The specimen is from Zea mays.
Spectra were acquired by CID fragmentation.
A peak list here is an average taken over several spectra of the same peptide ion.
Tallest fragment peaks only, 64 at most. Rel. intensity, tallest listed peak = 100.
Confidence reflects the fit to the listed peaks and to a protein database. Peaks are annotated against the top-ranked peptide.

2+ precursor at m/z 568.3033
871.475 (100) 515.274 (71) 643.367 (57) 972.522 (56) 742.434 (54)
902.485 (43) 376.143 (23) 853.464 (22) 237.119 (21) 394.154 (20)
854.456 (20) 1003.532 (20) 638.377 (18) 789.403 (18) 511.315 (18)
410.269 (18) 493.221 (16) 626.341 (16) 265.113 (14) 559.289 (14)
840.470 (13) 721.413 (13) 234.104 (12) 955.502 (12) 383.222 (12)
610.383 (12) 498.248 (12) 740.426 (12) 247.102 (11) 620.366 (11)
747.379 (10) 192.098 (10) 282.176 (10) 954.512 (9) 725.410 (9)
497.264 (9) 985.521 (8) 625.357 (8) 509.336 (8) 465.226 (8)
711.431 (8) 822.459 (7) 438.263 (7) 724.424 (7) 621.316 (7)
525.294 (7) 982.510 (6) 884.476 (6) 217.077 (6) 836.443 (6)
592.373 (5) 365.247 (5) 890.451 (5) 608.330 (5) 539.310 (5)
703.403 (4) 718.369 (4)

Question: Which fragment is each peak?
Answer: y2 (234.10), y5 (515.27), y6 (643.37), y7 (742.43), y8 (871.48), y9 (972.52), b2 (265.11), b3 (394.15), b4 (493.22), b5 (621.32), b6 (718.37), b7 (789.40), b8 (902.49), b9 (1003.53), y2-NH3 (217.08), y5-H2O (497.26), y5-NH3 (498.25), y6-H2O (625.36), y6-NH3 (626.34), y7-H2O (724.42), y7-NH3 (725.41), y8-H2O (853.46), y8-NH3 (854.46), y9-H2O (954.51), y9-NH3 (955.50), b2-H2O (247.10), b3-H2O (376.14), b8-H2O (884.48), b9-H2O (985.52), a2 (237.12), a4 (465.23), precursor-H2O++ (559.29), internal PAL (282.18), internal PALT (383.22), internal KPAL (410.27)

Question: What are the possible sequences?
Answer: {"YTEVKPALTN": 0.99}

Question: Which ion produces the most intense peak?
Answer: The ion y8 accounts for m/z 871.475: the last 8 residues (EVKPALTN), charge 1+.